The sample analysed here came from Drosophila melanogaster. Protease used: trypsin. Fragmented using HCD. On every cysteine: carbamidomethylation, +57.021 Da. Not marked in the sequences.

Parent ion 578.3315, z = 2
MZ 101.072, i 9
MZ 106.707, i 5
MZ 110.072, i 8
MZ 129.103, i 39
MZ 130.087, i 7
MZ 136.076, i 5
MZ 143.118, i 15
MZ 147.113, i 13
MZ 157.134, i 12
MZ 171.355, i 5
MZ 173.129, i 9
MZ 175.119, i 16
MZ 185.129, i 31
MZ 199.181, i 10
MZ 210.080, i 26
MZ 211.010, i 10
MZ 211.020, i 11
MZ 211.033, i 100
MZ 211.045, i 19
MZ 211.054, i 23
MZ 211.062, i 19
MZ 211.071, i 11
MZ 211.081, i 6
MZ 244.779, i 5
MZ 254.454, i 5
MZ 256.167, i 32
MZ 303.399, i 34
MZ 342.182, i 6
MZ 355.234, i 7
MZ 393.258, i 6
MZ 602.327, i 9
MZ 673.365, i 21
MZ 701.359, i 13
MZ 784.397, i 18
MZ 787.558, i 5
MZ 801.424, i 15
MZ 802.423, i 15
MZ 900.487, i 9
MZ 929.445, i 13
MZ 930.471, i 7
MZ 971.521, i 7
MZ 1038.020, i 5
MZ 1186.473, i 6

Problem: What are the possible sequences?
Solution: LAAVQAAQQQK
Match confidence: 0.99

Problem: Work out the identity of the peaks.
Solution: Q immonium = 101.072 | y1-H2O = 129.103 | y1-NH3 = 130.087 | y1 = 147.113 | a2 = 157.134 | b2 = 185.129 | b3 = 256.167 | b4 = 355.234 | y5 = 602.327 | y6 = 673.365 | y7-NH3 = 784.397 | y7 = 801.424 | y7 iso1 = 802.423 | y8 = 900.487 | y9 = 971.521

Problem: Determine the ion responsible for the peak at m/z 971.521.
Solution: m/z 971.521 is assigned as y9, that is, the last 9 residues (AVQAAQQQK), charge 1+.

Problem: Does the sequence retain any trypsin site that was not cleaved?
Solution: Zero.